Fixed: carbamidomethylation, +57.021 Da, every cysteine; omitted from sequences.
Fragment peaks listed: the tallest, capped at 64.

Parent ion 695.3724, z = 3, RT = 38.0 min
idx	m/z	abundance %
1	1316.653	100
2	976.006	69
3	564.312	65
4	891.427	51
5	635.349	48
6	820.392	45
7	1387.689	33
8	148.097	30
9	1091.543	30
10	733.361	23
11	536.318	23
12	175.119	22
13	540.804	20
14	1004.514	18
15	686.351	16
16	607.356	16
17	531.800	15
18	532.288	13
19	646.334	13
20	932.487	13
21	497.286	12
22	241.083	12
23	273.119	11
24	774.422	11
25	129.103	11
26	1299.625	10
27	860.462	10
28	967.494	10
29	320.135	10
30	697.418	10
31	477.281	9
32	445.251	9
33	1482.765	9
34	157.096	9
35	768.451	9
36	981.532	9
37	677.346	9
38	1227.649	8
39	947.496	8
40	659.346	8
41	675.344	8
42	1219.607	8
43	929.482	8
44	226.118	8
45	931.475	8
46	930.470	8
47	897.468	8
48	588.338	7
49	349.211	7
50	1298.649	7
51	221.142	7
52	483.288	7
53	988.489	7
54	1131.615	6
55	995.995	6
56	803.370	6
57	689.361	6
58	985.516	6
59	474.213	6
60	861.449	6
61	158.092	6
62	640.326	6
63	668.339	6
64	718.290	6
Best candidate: (+32.06)-TSANMK(+32.06)APQSLASSNSAQAR
Estimated confidence: 90%
Next best: none close
Molecular formula: C84H138[2H]8N28O31S | Calculated monoisotopic mass: 2083.0932 Da | Cleavages seen: 15 of 19 | Taxon: Mus musculus | Measured neutral mass: 2083.095 Da
Peak assignments:
1316.653: y(13)
976.006: y(19)++
891.427: y(9)
820.392: y(8)
1387.689: y(14)
1091.543: y(11)
733.361: y(7)
175.119: y(1)
540.804: b(10)++
1004.514: y(10)
531.800: b(10)-H2O++
532.288: y(5)
646.334: y(6)
932.487: y(18)++
497.286: b(9)++
273.119: internal SAN
774.422: y(15)++
1299.625: y(13)-NH3
967.494: y(19)-NH3++
697.418: b(6)
477.281: internal ANMK(+32.06)
445.251: y(4)
768.451: b(7)
1219.607: y(12)
226.118: internal PQ
588.338: b(11)-H2O++
349.211: b(6)++
1298.649: y(13)-H2O
221.142: b(2)
803.370: y(8)-NH3
689.361: prec-H2O+++
158.092: y(1)-NH3

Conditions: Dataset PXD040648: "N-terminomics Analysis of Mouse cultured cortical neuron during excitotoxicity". Source organism: Mus musculus. The proteins had been digested by trypsin. Tandem mass spectra were obtained on LTQ Orbitrap by means of HCD fragmentation.